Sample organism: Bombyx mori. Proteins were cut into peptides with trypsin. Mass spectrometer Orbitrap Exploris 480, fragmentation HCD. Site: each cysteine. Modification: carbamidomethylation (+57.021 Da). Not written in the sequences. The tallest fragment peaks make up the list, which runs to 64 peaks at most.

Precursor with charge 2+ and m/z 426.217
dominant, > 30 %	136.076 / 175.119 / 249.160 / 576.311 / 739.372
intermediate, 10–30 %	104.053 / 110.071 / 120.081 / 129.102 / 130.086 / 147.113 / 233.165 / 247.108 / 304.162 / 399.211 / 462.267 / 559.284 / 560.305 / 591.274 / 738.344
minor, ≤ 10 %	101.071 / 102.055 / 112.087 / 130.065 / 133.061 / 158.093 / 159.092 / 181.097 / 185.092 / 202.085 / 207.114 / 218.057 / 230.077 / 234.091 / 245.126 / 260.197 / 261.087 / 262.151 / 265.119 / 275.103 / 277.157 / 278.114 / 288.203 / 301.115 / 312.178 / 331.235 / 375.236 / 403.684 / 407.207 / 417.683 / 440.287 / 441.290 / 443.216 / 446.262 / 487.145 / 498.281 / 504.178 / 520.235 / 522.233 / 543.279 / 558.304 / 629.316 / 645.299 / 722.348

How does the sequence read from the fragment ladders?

Converting the precursor at m/z 426.217 (2+) to neutral mass gives 850.419 Da.

Reading the y ions from the C-terminus, with water plus a proton (19.018) as the start:
y1 175.119: +156.101 = R
y2 304.162: +129.043 = E
y4 520.235: +216.073 = a mass that would fit D + T, or E + S
y5 591.274: +71.039 = A
y6 738.344: +147.070 = F
MH+ minus the last y ion: 113.08 = L/I

These singly charged ions give only part of the sequence: LFA(216.073 Da)ER. L stands for leucine or isoleucine, which have the same mass.

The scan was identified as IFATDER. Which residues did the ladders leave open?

TD weighs 216.075, for the gap of 216.073.
Its calculated mass is 850.418 Da, and the precursor gives 850.419.

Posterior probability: 0.98
Annotated peaks: 102.055 [Imm-E] | 112.087 [Imm-R-NH3] | 120.081 [Imm-F] | 158.093 [y1-NH3] | 175.119 [y1] | 233.165 [a2] | 304.162 [y2] | 520.235 [y4] | 591.274 [y5] | 738.344 [y6]